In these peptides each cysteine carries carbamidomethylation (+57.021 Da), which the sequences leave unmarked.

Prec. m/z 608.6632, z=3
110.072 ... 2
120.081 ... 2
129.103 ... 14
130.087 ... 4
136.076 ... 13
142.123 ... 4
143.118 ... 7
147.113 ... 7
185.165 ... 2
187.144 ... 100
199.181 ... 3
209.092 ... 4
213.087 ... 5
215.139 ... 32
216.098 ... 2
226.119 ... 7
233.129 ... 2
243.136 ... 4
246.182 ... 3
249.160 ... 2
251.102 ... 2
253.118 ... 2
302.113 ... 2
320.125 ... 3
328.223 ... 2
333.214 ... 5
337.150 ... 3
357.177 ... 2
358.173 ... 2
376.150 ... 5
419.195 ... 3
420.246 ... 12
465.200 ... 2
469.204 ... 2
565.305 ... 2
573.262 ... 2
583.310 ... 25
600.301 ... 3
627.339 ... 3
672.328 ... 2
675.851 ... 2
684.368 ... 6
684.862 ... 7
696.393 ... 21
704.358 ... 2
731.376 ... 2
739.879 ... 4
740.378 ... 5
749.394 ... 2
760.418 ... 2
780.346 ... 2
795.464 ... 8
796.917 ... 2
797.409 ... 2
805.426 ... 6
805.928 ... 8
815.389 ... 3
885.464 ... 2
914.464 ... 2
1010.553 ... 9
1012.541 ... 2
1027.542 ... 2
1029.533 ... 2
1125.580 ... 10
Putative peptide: TLLENKDSQVIYSSVK (99%)
Modifications: none | Molecular formula: C80H134N20O28 | Calculated monoisotopic mass: 1822.9676 Da | Error: +0.1 ppm | Cleavages seen: 13 of 15 | Taxon: Homo sapiens
Matched peaks: 187.144 = a2, 215.139 = b2, 583.310 = y5, 696.393 = y6, 129.103 = y1-H2O, 136.076 = imm Y, 420.246 = y4, 1125.580 = y10, 1010.553 = y9, 795.464 = y7, 805.928 = y14^2 iso1, 147.113 = y1, 684.368 = y12^2, 805.426 = y14^2, 740.378 = y13-NH3^2, 333.214 = y3, 130.087 = y1-NH3, 243.136 = int. LE, 739.879 = y13-H2O^2, 246.182 = y2, 627.339 = y11^2, 797.409 = b7-NH3, 675.851 = y12-NH3^2, 796.917 = y14-NH3^2, 357.177 = int. LEN, 251.102 = int. YS, 358.173 = int. NKD, 328.223 = b3, 216.098 = int. SQ

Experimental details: The origin of the sample is Homo sapiens. Protein digestion was performed with trypsin. Peptide fragmentation: HCD.